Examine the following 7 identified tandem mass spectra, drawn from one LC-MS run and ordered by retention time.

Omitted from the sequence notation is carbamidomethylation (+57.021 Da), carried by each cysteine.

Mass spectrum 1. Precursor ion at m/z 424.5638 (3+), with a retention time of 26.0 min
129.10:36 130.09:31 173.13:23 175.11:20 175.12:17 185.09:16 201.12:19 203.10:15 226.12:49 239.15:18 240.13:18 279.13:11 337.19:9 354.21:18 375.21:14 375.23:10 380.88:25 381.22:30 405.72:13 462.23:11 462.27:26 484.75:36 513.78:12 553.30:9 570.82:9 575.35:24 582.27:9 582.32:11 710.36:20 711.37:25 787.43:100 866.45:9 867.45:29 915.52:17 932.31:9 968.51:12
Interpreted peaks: 175.12 -> y1+, 354.21 -> int. PQK, 375.23 -> y3+, 380.88 -> y10+++, 381.22 -> y10+++ iso1, 462.27 -> y4+, 513.78 -> y9-NH3++, 570.82 -> y10++, 575.35 -> y5+, 787.43 -> y7+, 915.52 -> y8+
Assignment: MPQKPDLSSLR
Match confidence: almost certain, 99%
Intensity explained: 38%

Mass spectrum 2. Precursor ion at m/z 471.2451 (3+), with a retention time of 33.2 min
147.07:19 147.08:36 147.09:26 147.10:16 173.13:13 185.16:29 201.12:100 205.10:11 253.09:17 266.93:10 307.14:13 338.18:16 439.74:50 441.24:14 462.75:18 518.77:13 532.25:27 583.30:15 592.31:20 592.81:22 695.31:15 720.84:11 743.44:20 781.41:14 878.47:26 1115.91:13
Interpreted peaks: 201.12 -> a2+, 205.10 -> int. FG, 338.18 -> y2+, 439.74 -> y7++, 518.77 -> y9++, 583.30 -> y10-H2O++, 592.31 -> y10++, 592.81 -> y10++ iso1, 781.41 -> y6+, 878.47 -> y7+
Assignment: DIFGTPSKVEYR
Match confidence: highly likely, 90%
Intensity explained: 49%

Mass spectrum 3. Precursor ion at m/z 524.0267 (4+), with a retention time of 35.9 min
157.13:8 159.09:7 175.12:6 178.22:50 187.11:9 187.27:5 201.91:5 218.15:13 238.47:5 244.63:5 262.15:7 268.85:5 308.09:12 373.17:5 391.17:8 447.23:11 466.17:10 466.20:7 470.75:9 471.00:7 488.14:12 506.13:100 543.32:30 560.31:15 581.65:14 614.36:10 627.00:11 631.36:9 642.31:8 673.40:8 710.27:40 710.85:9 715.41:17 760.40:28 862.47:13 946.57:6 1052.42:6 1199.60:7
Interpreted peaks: 175.12 -> y1+, 187.11 -> a2+, 262.15 -> y2+, 447.23 -> y4+, 560.31 -> y5+, 627.00 -> y16+++, 673.40 -> y6+, 710.85 -> b12++
Assignment: DVHYIVRDDAVHLINASR
Match confidence: highly likely, 90%
Intensity explained: 14%

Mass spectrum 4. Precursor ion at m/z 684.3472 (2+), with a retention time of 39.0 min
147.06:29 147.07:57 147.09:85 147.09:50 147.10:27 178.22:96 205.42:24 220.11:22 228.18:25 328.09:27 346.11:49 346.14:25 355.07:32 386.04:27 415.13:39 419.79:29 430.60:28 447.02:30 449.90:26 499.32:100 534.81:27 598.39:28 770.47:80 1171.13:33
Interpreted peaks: 346.11 -> b3-H2O+, 499.32 -> y5+, 598.39 -> y6+, 770.47 -> y8+
Assignment: ESM(ox)SFTAVPAALK
Match confidence: highly likely, 90%
Intensity explained: 26%

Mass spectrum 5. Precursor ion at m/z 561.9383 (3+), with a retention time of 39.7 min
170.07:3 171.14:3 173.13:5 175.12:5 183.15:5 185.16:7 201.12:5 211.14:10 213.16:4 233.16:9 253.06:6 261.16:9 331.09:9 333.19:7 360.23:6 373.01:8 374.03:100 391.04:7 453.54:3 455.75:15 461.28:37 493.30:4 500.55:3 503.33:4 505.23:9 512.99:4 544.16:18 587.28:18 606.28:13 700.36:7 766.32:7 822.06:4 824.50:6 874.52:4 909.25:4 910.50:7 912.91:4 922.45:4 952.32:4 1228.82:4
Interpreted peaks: 175.12 -> y1+, 233.16 -> a2+, 261.16 -> b2+, 333.19 -> y3+, 360.23 -> b3+, 505.23 -> y5+, 606.28 -> y6+, 766.32 -> y7+
Assignment: FLVLGTGETCTGDSAR
Match confidence: highly likely, 90%
Intensity explained: 17%

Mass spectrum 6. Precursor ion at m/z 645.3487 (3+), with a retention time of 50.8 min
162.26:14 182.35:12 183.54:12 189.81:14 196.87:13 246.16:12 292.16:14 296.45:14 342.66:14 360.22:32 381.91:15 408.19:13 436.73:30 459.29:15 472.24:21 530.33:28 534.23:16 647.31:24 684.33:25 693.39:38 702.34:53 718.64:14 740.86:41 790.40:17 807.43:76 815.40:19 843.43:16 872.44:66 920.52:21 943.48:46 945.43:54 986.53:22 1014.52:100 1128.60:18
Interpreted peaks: 342.66 -> b6-H2O++, 360.22 -> y3+, 436.73 -> b8++, 459.29 -> y4+, 472.24 -> b9++, 530.33 -> y5+, 684.33 -> b6-H2O+, 693.39 -> y6+, 702.34 -> b6+, 790.40 -> y7-NH3+, 807.43 -> y7+, 872.44 -> b8+, 920.52 -> y8+, 943.48 -> b9+, 986.53 -> a10+, 1014.52 -> b10+
Assignment: RIDETSLGAAINYAVNVK
Match confidence: almost certain, 99%
Intensity explained: 64%

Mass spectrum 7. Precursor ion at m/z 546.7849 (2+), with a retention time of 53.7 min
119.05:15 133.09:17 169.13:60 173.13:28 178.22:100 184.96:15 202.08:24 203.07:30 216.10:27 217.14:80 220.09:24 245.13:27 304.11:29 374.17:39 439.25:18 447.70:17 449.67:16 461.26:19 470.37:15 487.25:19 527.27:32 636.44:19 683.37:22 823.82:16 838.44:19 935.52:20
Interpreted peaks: 202.08 -> y2-H2O+, 203.07 -> y2-NH3+, 217.14 -> a2+, 220.09 -> y2+, 245.13 -> b2+, 304.11 -> y3-NH3+, 374.17 -> b3+, 487.25 -> b4+, 683.37 -> b6-H2O+
Assignment: LMELTLATNS
Match confidence: highly likely, 90%
Intensity explained: 39%

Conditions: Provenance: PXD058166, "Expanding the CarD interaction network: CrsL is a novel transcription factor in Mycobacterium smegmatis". Species of origin: Mycolicibacterium smegmatis. Anti-FLAG M2 resin immunoprecipitation from lysates, elution with 3x FLAG peptide, tryptic digestion; nanoLC on Acclaim PepMap100 50 cm column coupled to Orbitrap Fusion Lumos, label-free. Recorded for this sample: material: cells; genotype: wild type (untagged); time: stationary phase (24 h); medium: Middlebrook 7H9 with 0.2% glycerol and 0.05% Tween 80; extract: anti-FLAG immunoprecipitation eluate. The protein sample was treated with trypsin for digestion. Peptides were fragmented with HCD and the spectra were recorded on Orbitrap Fusion Lumos.